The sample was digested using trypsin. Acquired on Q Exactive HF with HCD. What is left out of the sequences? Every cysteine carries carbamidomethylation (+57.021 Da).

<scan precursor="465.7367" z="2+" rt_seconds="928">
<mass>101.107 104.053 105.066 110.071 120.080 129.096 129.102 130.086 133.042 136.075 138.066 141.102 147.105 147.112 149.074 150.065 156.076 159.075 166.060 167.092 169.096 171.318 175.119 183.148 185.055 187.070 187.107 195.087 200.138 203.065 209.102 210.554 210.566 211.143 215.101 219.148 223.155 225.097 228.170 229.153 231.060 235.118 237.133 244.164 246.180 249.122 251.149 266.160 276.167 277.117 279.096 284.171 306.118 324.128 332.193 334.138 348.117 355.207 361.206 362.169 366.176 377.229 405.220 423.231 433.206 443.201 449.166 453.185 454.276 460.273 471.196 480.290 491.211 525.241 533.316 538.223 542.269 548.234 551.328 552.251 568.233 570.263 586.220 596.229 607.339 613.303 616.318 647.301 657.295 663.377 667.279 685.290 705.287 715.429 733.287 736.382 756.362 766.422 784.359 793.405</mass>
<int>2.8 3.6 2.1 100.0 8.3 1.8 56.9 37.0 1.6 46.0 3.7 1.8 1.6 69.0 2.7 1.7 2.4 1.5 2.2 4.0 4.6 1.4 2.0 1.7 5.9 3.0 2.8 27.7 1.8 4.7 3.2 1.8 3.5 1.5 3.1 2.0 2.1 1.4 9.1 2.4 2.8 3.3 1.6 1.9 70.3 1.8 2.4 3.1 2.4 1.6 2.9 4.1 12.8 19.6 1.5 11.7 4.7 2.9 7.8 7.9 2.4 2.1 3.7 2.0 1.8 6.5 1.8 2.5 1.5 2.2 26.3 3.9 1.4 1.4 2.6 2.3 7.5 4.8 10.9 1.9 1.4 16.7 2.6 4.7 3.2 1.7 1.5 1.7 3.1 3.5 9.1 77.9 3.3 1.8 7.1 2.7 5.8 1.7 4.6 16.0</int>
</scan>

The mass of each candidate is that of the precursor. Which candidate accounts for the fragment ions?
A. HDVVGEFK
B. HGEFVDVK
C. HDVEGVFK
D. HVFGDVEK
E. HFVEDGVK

B: HGEFVDVK.

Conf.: almost certain
Peak annotations:
m/z 101.107: immonium K
m/z 110.071: immonium H
m/z 120.080: immonium F
m/z 129.102: y1-H2O
m/z 130.086: y1-NH3
m/z 147.112: y1
m/z 159.075: int GE-CO
m/z 167.092: a2
m/z 187.070: int GE
m/z 187.107: int VD-CO
m/z 195.087: b2
m/z 215.101: int VD
m/z 228.170: y2-H2O
m/z 229.153: y2-NH3
m/z 246.180: y2
m/z 249.122: int EF-CO
m/z 277.117: int EF
m/z 306.118: b3-H2O
m/z 324.128: b3
m/z 334.138: int GEF
m/z 361.206: y3
m/z 362.169: int FVD
m/z 433.206: int GEFV
m/z 443.201: a4
m/z 453.185: b4-H2O
m/z 460.273: y4
m/z 471.196: b4
m/z 491.211: int EFVD
m/z 542.269: a5
m/z 552.251: b5-H2O
m/z 570.263: b5
m/z 607.339: y5
m/z 657.295: a6
m/z 667.279: b6-H2O
m/z 685.290: b6
m/z 736.382: y6
m/z 756.362: a7
m/z 784.359: b7
m/z 793.405: y7